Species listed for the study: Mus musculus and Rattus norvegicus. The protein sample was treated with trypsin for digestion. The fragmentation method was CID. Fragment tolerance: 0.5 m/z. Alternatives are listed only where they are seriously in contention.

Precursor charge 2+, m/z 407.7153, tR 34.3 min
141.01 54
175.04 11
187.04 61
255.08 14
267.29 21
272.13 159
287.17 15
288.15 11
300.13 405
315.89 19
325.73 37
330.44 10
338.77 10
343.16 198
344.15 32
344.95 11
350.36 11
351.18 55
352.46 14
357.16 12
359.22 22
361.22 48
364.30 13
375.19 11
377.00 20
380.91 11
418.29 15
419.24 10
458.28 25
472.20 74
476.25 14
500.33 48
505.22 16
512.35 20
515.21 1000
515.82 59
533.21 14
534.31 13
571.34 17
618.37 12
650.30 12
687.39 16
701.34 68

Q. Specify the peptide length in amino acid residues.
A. 7 residues in total.

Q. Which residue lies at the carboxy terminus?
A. That is arginine (R).

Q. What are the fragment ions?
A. y3 = 343.16, y4 = 458.28, y5 = 515.21, y6 = 701.34, y6^2+ = 351.18, b2 = 300.13, b4 = 472.20, a2 = 272.13

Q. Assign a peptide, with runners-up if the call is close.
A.
- LWGDPAR (probable, 95%)

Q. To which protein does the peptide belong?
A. SH3 and multiple ankyrin repeat domains protein 1 (Shank1, D3YZU1, Mus musculus), residues 1417 to 1423 (not unique: other genes encoding it, 1).

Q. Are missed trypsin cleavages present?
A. None present.

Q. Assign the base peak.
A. Ion y5 is the peak at m/z 515.21: the last 5 residues (GDPAR), charge 1+.

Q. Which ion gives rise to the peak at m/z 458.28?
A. Assignment for m/z 458.28: y4, i.e. the last 4 residues (DPAR), charge 1+.